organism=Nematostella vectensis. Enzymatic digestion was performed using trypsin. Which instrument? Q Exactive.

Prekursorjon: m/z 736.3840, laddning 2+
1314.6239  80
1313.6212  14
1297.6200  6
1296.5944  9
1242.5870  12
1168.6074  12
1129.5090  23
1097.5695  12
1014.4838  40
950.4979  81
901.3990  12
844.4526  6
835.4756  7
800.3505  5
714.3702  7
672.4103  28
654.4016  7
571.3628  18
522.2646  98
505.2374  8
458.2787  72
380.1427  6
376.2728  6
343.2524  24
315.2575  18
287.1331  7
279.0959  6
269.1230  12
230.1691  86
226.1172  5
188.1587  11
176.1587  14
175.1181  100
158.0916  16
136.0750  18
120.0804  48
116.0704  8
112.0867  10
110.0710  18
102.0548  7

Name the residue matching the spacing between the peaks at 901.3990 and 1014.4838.
gap=113.0848; residue=leucine or isoleucine (L/I); residue mass=113.0841

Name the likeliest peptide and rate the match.
(+229.16)-LDITYDFAER, high

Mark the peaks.
102.0548 -> immonium E, 112.0867 -> immonium R-NH3, 120.0804 -> immonium F, 136.0750 -> immonium Y, 158.0916 -> y1-NH3, 175.1181 -> y1, 230.1691 -> cleaved tag, 279.0959 -> int. YD, 287.1331 -> y2-NH3, 315.2575 -> a1, 343.2524 -> b1, 380.1427 -> int. TYD, 458.2787 -> b2, 505.2374 -> y4-NH3, 522.2646 -> y4, 571.3628 -> b3, 654.4016 -> b4-H2O, 672.4103 -> b4, 800.3505 -> y6, 835.4756 -> b5, 901.3990 -> y7, 950.4979 -> b6, 1014.4838 -> y8, 1097.5695 -> b7, 1129.5090 -> y9, 1168.6074 -> b8

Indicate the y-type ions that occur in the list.
y1, y4, y6, y7, y8 and y9.

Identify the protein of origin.
trimethyllysine dioxygenase (NEMVEDRAFT_v1g208460, A7S8L4), residues 135 to 144 (shared; other genes: 1).

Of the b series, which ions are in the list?
b1, b2, b3, b4, b5, b6, b7 and b8.